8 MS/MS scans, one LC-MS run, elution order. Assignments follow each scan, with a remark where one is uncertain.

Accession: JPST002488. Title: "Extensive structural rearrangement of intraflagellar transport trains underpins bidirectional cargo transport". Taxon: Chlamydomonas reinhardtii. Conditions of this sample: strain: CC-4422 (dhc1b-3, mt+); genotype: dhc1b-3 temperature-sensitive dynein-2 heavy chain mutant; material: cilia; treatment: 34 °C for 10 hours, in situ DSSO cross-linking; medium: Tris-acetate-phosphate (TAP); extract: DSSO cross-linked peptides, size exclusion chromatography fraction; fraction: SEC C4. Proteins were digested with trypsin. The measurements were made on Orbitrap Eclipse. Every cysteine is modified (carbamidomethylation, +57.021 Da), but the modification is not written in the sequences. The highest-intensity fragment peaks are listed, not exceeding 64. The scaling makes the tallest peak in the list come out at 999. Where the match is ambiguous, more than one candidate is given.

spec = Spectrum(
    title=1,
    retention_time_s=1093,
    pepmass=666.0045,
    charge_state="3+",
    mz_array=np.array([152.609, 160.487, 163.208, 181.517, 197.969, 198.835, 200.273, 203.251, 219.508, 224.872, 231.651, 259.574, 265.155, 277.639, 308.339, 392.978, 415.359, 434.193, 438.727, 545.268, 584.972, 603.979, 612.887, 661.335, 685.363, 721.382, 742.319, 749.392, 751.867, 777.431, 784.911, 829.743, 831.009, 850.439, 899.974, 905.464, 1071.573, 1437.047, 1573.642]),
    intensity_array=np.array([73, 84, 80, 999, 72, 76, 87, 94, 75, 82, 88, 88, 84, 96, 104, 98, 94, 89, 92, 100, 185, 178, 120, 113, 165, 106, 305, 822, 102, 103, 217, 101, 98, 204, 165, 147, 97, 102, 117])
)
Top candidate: not identified
Observed mass: 1994.992 Da

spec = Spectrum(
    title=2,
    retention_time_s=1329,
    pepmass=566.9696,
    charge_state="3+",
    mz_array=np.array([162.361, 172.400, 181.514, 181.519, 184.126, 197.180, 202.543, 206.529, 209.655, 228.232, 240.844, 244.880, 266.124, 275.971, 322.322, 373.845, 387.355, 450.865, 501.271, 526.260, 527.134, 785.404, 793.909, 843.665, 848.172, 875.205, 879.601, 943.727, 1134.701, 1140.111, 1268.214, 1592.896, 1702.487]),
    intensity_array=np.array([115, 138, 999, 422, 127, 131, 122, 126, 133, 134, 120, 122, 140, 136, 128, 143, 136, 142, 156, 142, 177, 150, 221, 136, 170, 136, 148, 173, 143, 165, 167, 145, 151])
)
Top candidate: unknown
Observed mass: 1697.887 Da

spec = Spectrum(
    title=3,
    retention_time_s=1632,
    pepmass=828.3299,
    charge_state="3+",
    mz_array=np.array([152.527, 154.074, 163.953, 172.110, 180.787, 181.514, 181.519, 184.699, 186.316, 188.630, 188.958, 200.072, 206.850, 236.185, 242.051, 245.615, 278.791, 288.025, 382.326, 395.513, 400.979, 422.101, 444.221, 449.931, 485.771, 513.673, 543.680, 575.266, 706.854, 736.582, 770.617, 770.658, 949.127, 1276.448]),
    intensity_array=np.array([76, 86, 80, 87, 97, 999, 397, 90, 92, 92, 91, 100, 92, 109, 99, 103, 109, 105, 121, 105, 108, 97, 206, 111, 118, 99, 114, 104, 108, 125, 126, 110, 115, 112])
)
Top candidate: unassigned
Observed mass: 2481.968 Da

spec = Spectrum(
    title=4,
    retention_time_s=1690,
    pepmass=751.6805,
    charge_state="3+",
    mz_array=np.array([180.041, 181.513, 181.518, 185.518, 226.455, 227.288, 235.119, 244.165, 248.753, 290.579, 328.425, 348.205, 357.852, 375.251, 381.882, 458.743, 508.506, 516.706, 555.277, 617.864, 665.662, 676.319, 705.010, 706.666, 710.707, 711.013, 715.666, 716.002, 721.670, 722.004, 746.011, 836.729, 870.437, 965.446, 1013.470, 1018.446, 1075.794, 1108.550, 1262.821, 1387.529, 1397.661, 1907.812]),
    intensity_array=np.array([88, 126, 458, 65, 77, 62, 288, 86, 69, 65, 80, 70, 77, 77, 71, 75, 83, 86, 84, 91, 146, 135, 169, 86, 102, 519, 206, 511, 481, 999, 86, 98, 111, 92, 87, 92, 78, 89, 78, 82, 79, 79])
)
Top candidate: unknown
Observed mass: 2252.020 Da

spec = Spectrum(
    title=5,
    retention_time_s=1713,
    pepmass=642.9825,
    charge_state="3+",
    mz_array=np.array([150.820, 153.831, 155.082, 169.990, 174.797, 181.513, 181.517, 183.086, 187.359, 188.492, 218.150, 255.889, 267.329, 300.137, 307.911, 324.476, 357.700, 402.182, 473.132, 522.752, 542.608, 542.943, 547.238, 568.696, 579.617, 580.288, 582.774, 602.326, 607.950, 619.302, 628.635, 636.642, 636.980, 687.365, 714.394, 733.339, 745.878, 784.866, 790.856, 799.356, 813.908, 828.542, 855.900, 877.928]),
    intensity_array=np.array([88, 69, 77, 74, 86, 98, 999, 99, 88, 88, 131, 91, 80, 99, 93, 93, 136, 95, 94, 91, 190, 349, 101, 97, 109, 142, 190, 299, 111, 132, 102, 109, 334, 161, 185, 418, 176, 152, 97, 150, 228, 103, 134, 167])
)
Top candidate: unidentified
Observed mass: 1925.926 Da

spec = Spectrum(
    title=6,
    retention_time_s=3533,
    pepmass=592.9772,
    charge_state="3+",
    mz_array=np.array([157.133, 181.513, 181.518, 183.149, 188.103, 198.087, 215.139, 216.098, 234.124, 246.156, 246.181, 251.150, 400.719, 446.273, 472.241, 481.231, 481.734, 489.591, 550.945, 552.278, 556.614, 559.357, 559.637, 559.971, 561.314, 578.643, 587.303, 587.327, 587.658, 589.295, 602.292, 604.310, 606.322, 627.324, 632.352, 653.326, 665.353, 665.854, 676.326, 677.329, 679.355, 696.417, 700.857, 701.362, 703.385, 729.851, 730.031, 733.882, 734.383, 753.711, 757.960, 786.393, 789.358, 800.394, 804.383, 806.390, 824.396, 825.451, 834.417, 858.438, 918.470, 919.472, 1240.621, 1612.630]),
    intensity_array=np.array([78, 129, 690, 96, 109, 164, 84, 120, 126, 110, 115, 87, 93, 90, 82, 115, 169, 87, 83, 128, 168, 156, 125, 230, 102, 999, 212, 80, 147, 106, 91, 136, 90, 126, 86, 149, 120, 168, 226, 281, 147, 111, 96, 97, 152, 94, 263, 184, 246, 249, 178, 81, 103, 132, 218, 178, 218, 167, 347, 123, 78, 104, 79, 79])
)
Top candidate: no confident match
Observed mass: 1775.910 Da

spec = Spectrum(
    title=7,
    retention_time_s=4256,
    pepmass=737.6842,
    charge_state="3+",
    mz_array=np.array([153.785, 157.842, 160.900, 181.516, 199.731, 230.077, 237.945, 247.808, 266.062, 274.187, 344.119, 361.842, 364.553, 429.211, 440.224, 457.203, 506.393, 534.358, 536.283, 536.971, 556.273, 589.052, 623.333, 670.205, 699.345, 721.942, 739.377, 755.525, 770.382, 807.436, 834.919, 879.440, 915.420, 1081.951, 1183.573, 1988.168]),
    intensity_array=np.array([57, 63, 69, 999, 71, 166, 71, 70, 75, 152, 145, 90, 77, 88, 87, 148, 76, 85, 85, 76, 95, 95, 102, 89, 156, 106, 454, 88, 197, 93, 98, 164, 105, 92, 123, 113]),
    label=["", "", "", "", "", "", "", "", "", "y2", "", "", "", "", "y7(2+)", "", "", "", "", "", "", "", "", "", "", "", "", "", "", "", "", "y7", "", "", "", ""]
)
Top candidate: VPASEWQSHFYGFSWQVR - low
Observed mass: 2210.031 Da

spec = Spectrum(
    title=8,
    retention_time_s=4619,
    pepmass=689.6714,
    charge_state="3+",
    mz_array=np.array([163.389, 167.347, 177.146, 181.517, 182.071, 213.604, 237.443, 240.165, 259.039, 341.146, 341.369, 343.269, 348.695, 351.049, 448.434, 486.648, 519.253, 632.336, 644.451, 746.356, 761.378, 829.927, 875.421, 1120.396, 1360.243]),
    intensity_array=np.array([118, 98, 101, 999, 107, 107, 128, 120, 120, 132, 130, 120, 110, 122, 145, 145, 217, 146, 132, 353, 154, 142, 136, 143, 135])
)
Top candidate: unknown
Observed mass: 2065.992 Da